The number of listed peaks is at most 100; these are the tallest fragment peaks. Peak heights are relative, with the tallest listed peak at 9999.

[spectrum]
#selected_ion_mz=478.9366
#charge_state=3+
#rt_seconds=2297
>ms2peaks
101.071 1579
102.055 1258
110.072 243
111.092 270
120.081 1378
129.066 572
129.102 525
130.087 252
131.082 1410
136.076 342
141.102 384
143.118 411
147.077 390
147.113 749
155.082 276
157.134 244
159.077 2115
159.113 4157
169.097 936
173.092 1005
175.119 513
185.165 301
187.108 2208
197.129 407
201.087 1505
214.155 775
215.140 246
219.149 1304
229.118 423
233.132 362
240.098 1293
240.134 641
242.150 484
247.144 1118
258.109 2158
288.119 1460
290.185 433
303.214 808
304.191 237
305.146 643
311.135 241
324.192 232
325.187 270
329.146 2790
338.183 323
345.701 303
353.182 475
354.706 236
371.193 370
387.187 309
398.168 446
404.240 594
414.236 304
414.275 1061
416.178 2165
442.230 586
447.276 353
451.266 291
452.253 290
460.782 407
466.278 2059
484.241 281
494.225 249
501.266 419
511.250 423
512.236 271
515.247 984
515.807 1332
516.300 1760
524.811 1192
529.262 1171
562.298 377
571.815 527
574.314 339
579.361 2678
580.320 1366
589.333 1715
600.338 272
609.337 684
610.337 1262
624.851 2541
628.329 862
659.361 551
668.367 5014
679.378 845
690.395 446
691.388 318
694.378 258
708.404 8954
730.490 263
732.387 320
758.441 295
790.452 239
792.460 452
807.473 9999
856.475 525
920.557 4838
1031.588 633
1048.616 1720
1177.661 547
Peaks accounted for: 147.11 y1 +K, 303.21 y2 +R, 466.28 y3 +Y, 579.36 y4 +I, 290.19 y4++, 708.40 y5 +E, 354.71 y5++, 807.47 y6 +V, 404.24 y6++, 920.56 y7 +I, 460.78 y7++, 1048.62 y8 +Q, 524.81 y8++, 1177.66 y9 +E, 589.33 y9++, 624.85 y10++ +A, 668.37 y11++ +S, 187.11 b2 +VS, 387.19 b4 +AE, 515.25 b5 +Q, 628.33 b6 +I, 129.10 y1-H2O, 130.09 y1-NH3, 690.40 y5-H2O, 345.70 y5-H2O++, 790.45 y6-NH3, 1031.59 y8-NH3, 515.81 y8-H2O++, 516.30 y8-NH3++, 659.36 y11-H2O++, 169.10 b2-H2O, 240.13 b3-H2O, 159.11 a2, 600.34 a6, 131.08 internal SA-CO, 159.08 internal SA, 173.09 internal AE-CO, 201.09 internal AE, 214.16 internal QI-CO, 229.12 internal VE, 240.10 internal EQ-H2O, 242.15 internal QI, 258.11 internal EQ, 288.12 internal SAE, 311.14 internal AEQ-H2O, 329.15 internal AEQ, 353.18 internal EQI-H2O, 371.19 internal EQI, 416.18 internal SAEQ, 442.23 internal AEQI, 562.30 internal EIYR, 101.07 imm Q, 102.06 imm E, 136.08 imm Y
Sequence: VSAEQIVEIYRK
Confidence: high
Next best: none close
Mods: none
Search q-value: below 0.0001
Protein match: N-acetyl-gamma-glutamyl-phosphate reductase (argC1, Q0KF49)
Protein positions: 223-234
Protein's organism: Cupriavidus necator
Neutral mass: 1433.788 Da
Stretches of unproven order: none

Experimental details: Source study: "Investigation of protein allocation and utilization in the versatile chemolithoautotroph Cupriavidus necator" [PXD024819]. Taxonomy: Cupriavidus necator H16. Experimental condition: strain: H16 (DSM 428); genome: GCA_000009285.2; material: whole cells; setting: chemostat steady state; medium: minimal medium, ammonium limitation (fructose carbon source); dilution rate: 0.25 per hour. The proteins had been digested by trypsin. MS instrument: Q Exactive HF | fragmentation: HCD.